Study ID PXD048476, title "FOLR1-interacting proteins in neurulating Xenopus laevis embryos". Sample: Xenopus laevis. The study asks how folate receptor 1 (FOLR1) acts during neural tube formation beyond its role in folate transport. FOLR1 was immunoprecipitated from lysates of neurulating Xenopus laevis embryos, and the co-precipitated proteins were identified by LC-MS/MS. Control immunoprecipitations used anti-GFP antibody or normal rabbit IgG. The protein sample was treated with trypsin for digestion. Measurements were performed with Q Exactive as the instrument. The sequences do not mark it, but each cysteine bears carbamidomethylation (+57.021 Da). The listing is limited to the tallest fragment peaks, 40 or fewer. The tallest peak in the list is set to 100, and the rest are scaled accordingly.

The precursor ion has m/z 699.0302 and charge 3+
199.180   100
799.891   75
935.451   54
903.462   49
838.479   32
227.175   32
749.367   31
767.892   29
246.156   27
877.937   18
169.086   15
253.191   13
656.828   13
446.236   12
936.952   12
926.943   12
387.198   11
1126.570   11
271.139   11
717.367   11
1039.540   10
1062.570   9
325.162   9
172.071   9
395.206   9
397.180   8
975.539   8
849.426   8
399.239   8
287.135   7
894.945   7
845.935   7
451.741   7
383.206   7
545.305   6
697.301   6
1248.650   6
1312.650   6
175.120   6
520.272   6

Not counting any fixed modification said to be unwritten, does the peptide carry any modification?
Yes, the peptide is modified: oxidation on M13.

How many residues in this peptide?
Residues: 19.

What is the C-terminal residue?
Residue: arginine (R).

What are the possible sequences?
LLNGVTGQWSHPM[+15.9949]LVAEAR
Confidence: near certain, 99%

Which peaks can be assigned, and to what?
* 172.071 = NG internal
* 175.120 = y1+
* 199.180 = a2+
* 227.175 = b2+
* 246.156 = y2+
* 271.139 = NGV internal
* 287.135 = TGQ internal
* 446.236 = y4+
* 451.741 = y8++
* 520.272 = y9++
* 545.305 = y5+
* 656.828 = y11++
* 717.367 = y13-CH4SO++
* 749.367 = y13++
* 767.892 = y14-CH4SO++
* 799.891 = y14++
* 838.479 = y8-CH4SO+
* 845.935 = y16-CH4SO++
* 849.426 = y15++
* 877.937 = y16++
* 975.539 = y9-CH4SO+
* 1039.540 = y9+
* 1062.570 = y10-CH4SO+
* 1126.570 = y10+
* 1248.650 = y11-CH4SO+
* 1312.650 = y11+

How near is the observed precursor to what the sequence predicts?
The m/z calculates to 699.0300, so the error is +0.3 ppm.

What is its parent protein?
Vitellogenin B1 (vtg b1, Q7SZF6), residues 774 to 792; the same sequence is also encoded elsewhere (other genes: 1).